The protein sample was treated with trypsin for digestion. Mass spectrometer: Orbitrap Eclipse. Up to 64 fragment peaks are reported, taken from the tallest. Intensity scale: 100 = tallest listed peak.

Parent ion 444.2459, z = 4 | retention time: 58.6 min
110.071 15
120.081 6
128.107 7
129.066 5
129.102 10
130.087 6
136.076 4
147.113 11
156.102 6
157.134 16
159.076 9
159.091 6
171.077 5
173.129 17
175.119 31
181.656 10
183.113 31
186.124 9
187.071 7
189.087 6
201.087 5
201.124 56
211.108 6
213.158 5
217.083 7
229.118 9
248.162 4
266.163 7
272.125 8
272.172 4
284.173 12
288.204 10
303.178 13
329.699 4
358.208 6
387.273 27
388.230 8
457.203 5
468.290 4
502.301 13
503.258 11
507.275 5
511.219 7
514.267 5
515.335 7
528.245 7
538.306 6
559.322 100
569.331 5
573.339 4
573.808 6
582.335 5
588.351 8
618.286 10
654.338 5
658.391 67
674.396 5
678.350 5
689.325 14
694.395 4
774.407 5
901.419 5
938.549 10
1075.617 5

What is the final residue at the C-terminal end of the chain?
Lysine, symbol K.

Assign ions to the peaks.
110.071: imm(H)
129.102: y(1)-H2O+
130.087: y(1)-NH3+
147.113: y(1)+
173.129: a(2)+
183.113: b(2)-H2O+
201.124: b(2)+
266.163: y(2)-H2O+
284.173: y(2)+
468.290: y(4)+
538.306: y(10)++
694.395: y(13)++
938.549: y(9)+
1075.617: y(10)+

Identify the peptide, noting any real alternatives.
  VTDALQAHGIAQTALHK 99%
Probable second peptide in the scan: EVVGDVLR, charge 2, m/z 443.75; its peaks: y(1)+ 175.119, b(2)+ 229.118, y(2)+ 288.204, y(3)+ 387.273, y(4)+ 502.301, y(5)+ 559.322, y(6)+ 658.391